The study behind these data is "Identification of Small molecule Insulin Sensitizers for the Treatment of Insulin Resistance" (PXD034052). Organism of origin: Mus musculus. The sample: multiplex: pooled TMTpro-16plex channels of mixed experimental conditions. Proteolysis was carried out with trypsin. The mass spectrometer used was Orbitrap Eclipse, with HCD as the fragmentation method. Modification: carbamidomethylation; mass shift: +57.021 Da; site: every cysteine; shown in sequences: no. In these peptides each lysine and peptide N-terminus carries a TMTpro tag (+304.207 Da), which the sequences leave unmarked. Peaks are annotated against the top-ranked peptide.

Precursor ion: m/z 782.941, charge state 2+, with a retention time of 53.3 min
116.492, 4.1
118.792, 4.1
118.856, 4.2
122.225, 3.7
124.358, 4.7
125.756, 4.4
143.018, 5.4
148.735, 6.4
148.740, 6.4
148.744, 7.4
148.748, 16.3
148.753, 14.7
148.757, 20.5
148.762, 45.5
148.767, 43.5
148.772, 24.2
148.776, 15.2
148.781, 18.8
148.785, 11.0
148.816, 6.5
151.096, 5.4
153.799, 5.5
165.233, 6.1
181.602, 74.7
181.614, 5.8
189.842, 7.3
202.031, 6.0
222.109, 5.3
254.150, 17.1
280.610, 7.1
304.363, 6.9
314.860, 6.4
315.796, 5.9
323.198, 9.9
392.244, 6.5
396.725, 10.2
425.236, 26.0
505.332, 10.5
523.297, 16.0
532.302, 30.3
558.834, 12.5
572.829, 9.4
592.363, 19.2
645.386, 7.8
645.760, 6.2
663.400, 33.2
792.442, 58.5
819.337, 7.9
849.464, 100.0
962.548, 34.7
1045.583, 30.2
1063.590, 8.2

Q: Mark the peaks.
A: b1 (392.244) | b2 (505.332) | b3 (592.363) | b4-H2O (645.386) | b4 (663.400) | b5 (792.442) | b6 (849.464) | b7 (962.548) | b8-H2O (1045.583) | b8 (1063.590)

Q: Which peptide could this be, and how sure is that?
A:
- SISAEGLTVSSLP (confidence 0.99)

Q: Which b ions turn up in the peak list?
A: b1, b2, b3, b4, b5, b6, b7 and b8.

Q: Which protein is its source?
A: Intraflagellar transport protein 25 homolog (Ift25, Q9D6H2), residues 131 to 143.

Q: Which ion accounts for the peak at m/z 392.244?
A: The ion b1 accounts for m/z 392.244: the first residue (S), charge 1+.

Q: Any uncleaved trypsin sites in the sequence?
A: None.